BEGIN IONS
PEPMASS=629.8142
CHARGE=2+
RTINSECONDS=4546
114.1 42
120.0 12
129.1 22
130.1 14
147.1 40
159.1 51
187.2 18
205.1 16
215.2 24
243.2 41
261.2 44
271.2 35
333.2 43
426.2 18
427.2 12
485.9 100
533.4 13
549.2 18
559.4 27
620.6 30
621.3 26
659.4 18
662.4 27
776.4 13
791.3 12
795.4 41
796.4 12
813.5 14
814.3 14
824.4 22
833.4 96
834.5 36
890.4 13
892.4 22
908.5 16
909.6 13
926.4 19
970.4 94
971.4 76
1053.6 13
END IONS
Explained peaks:
y(1) +K: 147.1
y(2) +W: 333.2
y(4) +SL: 533.4
y(5) +E: 662.4
y(6) +N: 776.4
y(7) +G: 833.4
y(8) +H: 970.4
y(8)^2: 485.9
y(9)^2 +F: 559.4
b(3) +(+42.01)-VFH: 426.2
b(7): 813.5
b(8) +L: 926.4
y(1)-H2O: 129.1
b(2)-H2O: 271.2
b(7)-H2O: 795.4
b(8)-H2O: 908.5
a(1): 114.1
a(2): 261.2
imm F: 120.0
imm W: 159.1
y(7) iso1: 834.5
Interpretation: (+42.01)-VFHGNESLWK
Probability: 0.75
Precursor neutral mass: 1257.614 Da

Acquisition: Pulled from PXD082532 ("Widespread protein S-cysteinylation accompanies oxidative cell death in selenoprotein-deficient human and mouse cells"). Species listed for the study: Homo sapiens and Mus musculus. Recorded for this sample: extract: in-gel tryptic digest. The protease used was trypsin. Setup: Orbitrap Fusion Lumos, HCD. Low-resolution MS/MS; allow 0.5 m/z on fragment masses.